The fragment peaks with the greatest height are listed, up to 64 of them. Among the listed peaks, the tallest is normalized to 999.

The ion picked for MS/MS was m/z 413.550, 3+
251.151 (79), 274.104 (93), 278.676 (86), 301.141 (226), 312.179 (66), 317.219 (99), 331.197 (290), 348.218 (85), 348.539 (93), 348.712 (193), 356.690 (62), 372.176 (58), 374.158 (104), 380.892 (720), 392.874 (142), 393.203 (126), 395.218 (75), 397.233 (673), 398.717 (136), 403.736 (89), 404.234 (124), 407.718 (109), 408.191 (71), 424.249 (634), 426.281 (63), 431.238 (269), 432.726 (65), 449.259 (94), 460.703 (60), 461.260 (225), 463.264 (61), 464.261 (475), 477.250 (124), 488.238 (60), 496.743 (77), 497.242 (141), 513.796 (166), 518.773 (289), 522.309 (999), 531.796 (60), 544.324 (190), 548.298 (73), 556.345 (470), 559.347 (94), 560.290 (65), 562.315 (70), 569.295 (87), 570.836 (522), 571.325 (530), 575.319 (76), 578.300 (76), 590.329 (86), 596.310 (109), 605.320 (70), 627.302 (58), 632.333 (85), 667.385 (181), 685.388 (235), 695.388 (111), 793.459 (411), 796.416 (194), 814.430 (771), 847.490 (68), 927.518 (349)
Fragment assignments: y3 +LGK (317.22), y5 +EI (559.35), y6 2+ +H (348.71), y7 +P (793.46), y7 2+ (397.23), y9 2+ +GA (461.26), y10 2+ +D (518.77), y11 2+ +T (569.30), y11-H2O 2+ (560.29)
Possible identities:
  TTDGAPHEILGK | 99%
Formula: C53H87N15O19; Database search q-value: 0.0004; Protein: Lipoprotein (MXAN_5757, Q1D0C9); Location: 99-110; Taxon: Myxococcus xanthus
Probably mixed in: VDVIEEPKPSK, charge 3, m/z 414.23; its peaks: y3 (331.20), y5 (556.35), y6 (685.39), y7 (814.43), y8 (927.52)

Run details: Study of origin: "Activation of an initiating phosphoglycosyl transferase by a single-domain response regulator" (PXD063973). Biological source: Myxococcus xanthus DK 1622. Sample conditions: strain: DK1622 background; material: cells. Enzyme used for proteolysis: trypsin. Tandem mass spectra were obtained on Orbitrap Exploris 480 by means of HCD fragmentation.